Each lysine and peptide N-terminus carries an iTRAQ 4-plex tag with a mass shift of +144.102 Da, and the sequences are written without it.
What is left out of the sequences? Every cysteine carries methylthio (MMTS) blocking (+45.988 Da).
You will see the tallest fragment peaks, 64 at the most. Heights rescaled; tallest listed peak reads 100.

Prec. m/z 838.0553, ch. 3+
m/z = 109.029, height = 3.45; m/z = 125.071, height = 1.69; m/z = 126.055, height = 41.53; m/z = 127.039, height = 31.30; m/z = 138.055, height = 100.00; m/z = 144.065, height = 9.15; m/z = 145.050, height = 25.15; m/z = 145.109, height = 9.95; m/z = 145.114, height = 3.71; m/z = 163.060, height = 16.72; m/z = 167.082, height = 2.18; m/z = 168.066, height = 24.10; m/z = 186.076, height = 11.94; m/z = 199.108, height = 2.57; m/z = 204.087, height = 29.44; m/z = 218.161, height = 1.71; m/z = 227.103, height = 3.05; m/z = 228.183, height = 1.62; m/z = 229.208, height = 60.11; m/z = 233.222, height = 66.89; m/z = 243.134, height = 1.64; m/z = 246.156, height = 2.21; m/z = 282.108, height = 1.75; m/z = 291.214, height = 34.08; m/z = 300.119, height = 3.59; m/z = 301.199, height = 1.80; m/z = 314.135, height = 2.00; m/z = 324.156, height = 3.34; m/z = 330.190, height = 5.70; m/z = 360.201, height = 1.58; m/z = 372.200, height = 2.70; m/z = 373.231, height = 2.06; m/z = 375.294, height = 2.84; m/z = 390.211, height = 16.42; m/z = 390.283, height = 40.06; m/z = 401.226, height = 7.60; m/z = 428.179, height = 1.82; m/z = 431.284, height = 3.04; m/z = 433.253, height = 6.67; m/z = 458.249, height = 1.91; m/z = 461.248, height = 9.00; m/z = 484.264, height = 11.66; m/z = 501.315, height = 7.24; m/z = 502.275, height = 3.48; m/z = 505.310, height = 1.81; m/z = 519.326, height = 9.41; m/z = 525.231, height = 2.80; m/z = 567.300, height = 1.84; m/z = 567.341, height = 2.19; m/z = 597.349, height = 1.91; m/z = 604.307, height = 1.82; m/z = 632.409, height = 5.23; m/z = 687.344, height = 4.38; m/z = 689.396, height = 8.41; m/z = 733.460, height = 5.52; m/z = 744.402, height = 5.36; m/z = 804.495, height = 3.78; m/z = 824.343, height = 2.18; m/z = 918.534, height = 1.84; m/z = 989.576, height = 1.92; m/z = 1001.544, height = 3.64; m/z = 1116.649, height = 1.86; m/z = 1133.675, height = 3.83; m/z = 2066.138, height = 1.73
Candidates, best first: no confident match

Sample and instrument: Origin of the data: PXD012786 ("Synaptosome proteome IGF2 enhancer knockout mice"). The sample was sourced from Mus musculus. Recorded for this sample: strain: 129S1 background; material: striatal synaptosomes; itraq channels: wild type and Igf2 enhancer knockout striatum pools. Protease: trypsin. Source instrument: Q Exactive.